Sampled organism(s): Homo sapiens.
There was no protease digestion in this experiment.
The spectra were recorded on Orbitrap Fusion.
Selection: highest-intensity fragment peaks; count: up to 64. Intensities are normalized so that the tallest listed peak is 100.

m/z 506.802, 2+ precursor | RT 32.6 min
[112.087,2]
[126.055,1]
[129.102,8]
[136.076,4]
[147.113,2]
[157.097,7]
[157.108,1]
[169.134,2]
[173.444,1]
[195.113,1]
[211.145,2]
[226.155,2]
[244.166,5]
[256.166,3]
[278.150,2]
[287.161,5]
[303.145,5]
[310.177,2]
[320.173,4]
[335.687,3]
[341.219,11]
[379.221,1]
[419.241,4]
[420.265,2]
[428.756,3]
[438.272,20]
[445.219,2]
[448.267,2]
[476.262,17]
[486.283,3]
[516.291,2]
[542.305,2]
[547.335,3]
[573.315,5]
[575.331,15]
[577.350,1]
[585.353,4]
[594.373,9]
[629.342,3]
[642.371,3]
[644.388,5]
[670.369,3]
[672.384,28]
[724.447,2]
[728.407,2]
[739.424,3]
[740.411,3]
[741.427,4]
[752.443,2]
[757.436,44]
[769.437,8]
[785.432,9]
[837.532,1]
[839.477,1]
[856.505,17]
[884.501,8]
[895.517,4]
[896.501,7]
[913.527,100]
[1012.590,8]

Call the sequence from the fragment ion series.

The precursor appears at m/z 506.802 with charge 2+; its neutral mass is 1011.589 Da.

Series: y; read from: C-terminus; start: water plus a proton (19.018):
y1 147.113: +128.095 = K
y2 244.166: +97.053 = P
y3 341.219: +97.053 = P
y4 438.272: +97.053 = P
y5 594.373: +156.101 = R
y6 757.436: +163.063 = Y
y7 856.505: +99.069 = V
y8 913.527: +57.022 = G
Step from the final y ion to the whole peptide (MH+): 99.07 = V

b series (read from the N-terminus; start 1.007, a proton):
b 157.097: +156.090 = a gap (could be R, or G + V, in either order)
b 256.166: +99.069 = V
b 575.331: +319.165 = a gap (could be R + Y, in either order)
b 672.384: +97.053 = P
b 769.437: +97.053 = P
MH+ minus water minus the last b ion: 225.15 = a gap (could be K + P, in either order)

The peptide in the match is VGVYRPPPK, at 1011.587 Da by calculation.

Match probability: 99%
Ion assignments: 112.087: Imm-R-17, 129.102: a2, 136.076: Imm-Y, 147.113: y1, 157.097: b2, 195.113: internal-PP, 226.155: y2-18, 244.166: y2, 256.166: b3, 320.173: internal-YR, 341.219: y3, 379.221: y6(2+), 419.241: internal-VYR, 420.265: y4-18, 428.756: y7(2+), 438.272: y4, 448.267: internal-RPPP, 476.262: internal-GVYR, 516.291: internal-VYRP, 547.335: a5, 575.331: b5, 577.350: y5-17, 594.373: y5, 644.388: a6, 672.384: b6, 740.411: y6-17, 757.436: y6, 769.437: b7, 839.477: y7-17, 856.505: y7, 896.501: y8-17, 913.527: y8, 1012.590: parent